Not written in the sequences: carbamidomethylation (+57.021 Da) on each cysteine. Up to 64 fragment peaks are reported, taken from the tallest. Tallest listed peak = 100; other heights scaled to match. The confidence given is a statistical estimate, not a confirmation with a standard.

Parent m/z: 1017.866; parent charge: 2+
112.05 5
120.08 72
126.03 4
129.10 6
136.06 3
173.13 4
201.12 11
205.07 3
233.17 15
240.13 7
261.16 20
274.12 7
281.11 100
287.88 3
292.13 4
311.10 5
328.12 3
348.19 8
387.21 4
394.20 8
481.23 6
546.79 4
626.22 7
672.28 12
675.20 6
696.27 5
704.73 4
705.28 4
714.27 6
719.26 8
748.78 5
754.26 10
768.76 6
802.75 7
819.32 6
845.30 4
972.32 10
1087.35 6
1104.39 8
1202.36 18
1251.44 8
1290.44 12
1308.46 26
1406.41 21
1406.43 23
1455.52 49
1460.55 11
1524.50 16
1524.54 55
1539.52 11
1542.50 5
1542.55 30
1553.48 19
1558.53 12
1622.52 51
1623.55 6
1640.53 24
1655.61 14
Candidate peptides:
1. KESES[Phospho]ESDDDM[Oxidation]GFSLFD with an M+1 precursor [0.50]
2. KES[Phospho]ESESDDDM[Oxidation]GFSLFD with an M+1 precursor [0.35]
3. KESESES[Phospho]DDDM[Oxidation]GFSLFD with an M+1 precursor [0.15]
The peaks do not settle the modification site.
Source protein: Large ribosomal subunit protein P1 (A0A913Y023) | Protein positions: 95-111
Peaks accounted for for the first candidate: {"y2": 281.11, "y3": 394.20, "y4": 481.23, "b8": 972.32, "b9": 1087.35, "b10": 1202.36, "b11 2+": 675.20, "b12": 1406.43, "b13": 1553.48, "b14": 1640.53, "y13-H2O": 1542.50, "b2-H2O": 240.13, "b6-H3PO4": 672.28, "b10-H3PO4": 1104.39, "b11-H3PO4": 1251.44, "b11-H3PO4 2+": 626.22, "b12-H3PO4": 1308.46, "b13-H3PO4": 1455.52, "b14-H3PO4": 1542.55, "b14-H2O": 1622.52, "b15-H3PO4": 1655.61, "internal SL-CO": 173.13, "internal SL": 201.12, "internal LF-CO": 233.17, "internal LF": 261.16, "internal GFS-H2O": 274.12, "internal GFS": 292.13, "internal FSL": 348.19, "immonium F": 120.08}

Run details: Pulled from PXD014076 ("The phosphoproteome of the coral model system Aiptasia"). Organism of origin: Exaiptasia diaphana. Recorded for this sample: material: whole anemones; extract: TiO2 phosphopeptide enrichment after high pH fractionation. The proteins were cleaved with trypsin. The peak lists were processed by MaxQuant, which moves fragments of known charge to their 1+ m/z.